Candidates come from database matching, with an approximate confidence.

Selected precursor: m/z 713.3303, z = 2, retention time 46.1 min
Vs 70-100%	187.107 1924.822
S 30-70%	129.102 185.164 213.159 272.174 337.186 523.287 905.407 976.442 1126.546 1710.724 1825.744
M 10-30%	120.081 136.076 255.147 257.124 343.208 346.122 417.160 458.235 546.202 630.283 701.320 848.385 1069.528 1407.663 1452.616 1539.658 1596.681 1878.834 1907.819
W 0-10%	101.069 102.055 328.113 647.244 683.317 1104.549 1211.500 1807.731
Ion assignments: 187.107 [y2]; 523.287 [y6]; 346.122 [b3]; 417.160 [b4]; 546.202 [b5]; 647.244 [b6]; 328.113 [b3-H2O]; 102.055 [a1]; 337.186 [internal PPAA]; 101.069 [Q immonium]
Candidate peptides:
#1 (+42.01)-SSEAETQQPPAAPA (high, 90%)
Modifications: acetylation on the N-terminus
Elemental formula: C59H92N16O25
Matched intensity: 26%
Backbone bonds with an ion: 6 of 13
From protein: Y-box-binding protein 1 (Ybx1, P62960)
Taxon: Mus musculus
Stretches of unproven order: S1-E3, P9-A12, P13-A14

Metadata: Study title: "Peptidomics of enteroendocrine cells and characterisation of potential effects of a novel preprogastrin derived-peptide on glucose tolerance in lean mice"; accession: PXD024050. The sample comes from Mus musculus. FACS-sorted cells or tissue homogenised in 6 M guanidine HCl, 80% acetonitrile precipitation, HLB µElution SPE, reduction and alkylation; nano-flow LC-MS/MS on Q Exactive Plus, data-dependent acquisition, PEAKS identification. These are peptides measured without any protease digest.